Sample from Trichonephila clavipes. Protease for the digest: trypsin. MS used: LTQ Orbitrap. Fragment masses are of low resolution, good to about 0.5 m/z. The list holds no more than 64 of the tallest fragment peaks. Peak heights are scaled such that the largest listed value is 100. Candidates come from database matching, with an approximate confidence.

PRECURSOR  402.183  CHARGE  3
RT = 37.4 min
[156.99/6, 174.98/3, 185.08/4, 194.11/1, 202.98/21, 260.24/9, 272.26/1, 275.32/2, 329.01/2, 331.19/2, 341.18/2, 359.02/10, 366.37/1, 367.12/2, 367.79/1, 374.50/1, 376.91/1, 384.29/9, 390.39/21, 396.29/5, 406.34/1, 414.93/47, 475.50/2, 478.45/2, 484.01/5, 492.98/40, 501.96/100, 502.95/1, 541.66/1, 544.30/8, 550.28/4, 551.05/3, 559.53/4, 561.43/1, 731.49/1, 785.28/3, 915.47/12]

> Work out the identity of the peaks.
174.98: a2, 185.08: b2-H2O, 202.98: b2 or y3++, 260.24: y4++, 359.02: b4-H2O, 396.29: p-H2O+++, 414.93: y7++, 492.98: y9-H2O++, 501.96: y9++, 550.28: y10-H2O++, 559.53: y10++, 915.47: y8

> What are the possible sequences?
SDSSPPDDEKK
Chance of being right: 0.99